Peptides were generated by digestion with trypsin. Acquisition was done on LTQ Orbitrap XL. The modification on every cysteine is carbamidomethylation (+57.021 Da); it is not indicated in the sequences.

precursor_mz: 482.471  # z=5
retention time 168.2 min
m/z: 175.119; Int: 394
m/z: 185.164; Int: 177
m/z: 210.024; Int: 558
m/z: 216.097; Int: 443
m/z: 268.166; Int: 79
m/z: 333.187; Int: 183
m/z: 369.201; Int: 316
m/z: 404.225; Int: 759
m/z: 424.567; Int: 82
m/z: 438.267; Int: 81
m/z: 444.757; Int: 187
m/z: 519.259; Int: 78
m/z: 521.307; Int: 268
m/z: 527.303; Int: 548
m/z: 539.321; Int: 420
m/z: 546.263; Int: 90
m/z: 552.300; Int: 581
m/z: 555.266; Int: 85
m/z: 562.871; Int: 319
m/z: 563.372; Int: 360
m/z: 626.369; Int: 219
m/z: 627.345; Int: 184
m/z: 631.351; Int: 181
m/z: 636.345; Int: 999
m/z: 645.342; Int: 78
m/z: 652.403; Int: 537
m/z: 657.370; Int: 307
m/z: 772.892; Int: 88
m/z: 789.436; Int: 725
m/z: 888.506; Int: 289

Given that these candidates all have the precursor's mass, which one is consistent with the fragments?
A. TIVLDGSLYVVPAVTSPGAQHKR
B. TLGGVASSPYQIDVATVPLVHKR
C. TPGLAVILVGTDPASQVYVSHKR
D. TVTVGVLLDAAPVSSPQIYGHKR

TPGLAVILVGTDPASQVYVSHKR, labeled C. b and y ions with a match: 1 for A, 1 for B, 12 for C and 3 for D.

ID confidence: probable
Fragment ions: 636.345 = y11++ | 789.436 = y6+ | 552.300 = y9++ | 527.303 = y4+ | 652.403 = b7+ | 216.097 = int SQ | 539.321 = b6+ | 175.119 = y1+ | 888.506 = y7+ | 521.307 = b6-H2O+ | 626.369 = y5+ | 444.757 = y7++ | 627.345 = y11-H2O++ | 772.892 = y14++ | 424.567 = y11+++ | 268.166 = int PGL